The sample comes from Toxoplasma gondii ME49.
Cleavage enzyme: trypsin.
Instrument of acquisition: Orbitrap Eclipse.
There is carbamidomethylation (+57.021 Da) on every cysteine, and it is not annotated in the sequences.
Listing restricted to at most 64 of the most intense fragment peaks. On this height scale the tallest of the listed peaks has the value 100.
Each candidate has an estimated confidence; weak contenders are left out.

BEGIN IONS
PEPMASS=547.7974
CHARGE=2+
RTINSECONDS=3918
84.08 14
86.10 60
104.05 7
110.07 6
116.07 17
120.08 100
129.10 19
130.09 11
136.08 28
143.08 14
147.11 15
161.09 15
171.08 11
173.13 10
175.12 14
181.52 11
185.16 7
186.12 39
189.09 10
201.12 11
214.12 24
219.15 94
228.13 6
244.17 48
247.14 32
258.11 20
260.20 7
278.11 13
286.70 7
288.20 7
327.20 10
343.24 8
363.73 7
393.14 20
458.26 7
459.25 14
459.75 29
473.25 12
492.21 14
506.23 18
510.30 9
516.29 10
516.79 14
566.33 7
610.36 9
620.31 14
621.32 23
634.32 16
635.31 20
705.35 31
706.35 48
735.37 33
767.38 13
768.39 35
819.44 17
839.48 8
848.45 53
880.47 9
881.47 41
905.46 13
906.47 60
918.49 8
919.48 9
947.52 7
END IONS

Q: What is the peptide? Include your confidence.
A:
1. FVINYDVPK - near certain

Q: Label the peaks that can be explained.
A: 84.08: immonium K-NH3, 86.10: immonium L/I, 120.08: immonium F, 129.10: y1-H2O+, 130.09: y1-NH3+, 136.08: immonium Y, 147.11: y1+, 219.15: a2+, 228.13: IN internal, 244.17: y2+, 247.14: b2+, 278.11: NY internal, 327.20: VIN internal, 343.24: y3+, 393.14: NYD internal, 458.26: y4+, 492.21: NYDV internal, 506.23: INYD internal, 620.31: b5-NH3+, 621.32: y5+, 735.37: y6+, 848.45: y7+, 947.52: y8+